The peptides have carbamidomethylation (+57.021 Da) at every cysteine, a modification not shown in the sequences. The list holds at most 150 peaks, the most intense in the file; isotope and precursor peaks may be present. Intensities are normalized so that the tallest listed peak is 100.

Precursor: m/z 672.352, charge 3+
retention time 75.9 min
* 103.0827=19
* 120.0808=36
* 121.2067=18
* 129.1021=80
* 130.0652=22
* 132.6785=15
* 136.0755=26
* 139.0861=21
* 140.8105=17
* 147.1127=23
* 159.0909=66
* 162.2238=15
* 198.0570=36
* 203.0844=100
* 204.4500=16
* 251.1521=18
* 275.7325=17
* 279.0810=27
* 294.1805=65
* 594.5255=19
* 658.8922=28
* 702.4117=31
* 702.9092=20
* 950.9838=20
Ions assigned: [(147.1127, "y1+ +K"), (294.1805, "y2+ +F"), (658.8922, "y11++"), (702.4117, "y12++ +S"), (279.0810, "b2+ +MM(ox)"), (129.1021, "y1-H2O+"), (120.0808, "F immonium"), (159.0909, "W immonium"), (702.9092, "y12++ iso1")]
Peptide call: MM(ox)WFSPVTLKELLEFK, probability 50%; M(ox)MWFSPVTLKELLEFK, probability 40%
Neutral mass: 2014.034 Da

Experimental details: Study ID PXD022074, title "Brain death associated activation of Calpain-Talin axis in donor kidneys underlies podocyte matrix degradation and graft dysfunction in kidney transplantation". Source organism: Homo sapiens. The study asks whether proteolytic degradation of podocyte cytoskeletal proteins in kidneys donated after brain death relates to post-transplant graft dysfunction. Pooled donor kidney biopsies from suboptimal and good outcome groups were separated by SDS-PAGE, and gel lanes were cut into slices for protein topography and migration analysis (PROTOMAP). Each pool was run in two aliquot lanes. Proteins were proteolysed with trypsin. Run on Q Exactive HF.